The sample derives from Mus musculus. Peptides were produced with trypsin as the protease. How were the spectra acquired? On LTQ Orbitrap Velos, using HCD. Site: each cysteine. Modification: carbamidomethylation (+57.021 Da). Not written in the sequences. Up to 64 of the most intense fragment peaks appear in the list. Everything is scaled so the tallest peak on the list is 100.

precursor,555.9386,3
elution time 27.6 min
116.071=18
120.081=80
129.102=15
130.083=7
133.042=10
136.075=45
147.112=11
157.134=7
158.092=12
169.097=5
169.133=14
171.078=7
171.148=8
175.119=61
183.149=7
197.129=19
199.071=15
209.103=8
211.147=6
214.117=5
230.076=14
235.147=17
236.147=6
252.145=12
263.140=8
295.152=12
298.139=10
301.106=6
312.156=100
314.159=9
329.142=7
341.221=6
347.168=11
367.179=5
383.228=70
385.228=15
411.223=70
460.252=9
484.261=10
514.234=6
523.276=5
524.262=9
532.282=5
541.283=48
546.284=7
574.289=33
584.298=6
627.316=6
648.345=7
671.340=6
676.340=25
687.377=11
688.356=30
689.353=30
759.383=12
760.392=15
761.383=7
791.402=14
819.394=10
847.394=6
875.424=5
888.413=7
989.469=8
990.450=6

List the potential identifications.
1. RVEFSGE(me)CLNLGDR | 0.90

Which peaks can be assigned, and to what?
- b2-17^2, 120.081
- y1, 175.119
- y5, 574.289
- b6, 676.340
- a7, 791.402
- y1-17, 158.092
- y3, 347.168
- y6, 687.377
- b7, 819.394
- Imm-C(cam), 133.042
- y4, 460.252
- a6, 648.345
- y7, 847.394
- y8, 990.450
- b4, 532.282

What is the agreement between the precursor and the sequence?
The theoretical m/z is 555.9386, which gives an error of 0.0 ppm.

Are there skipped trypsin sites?
1 missed: after R1.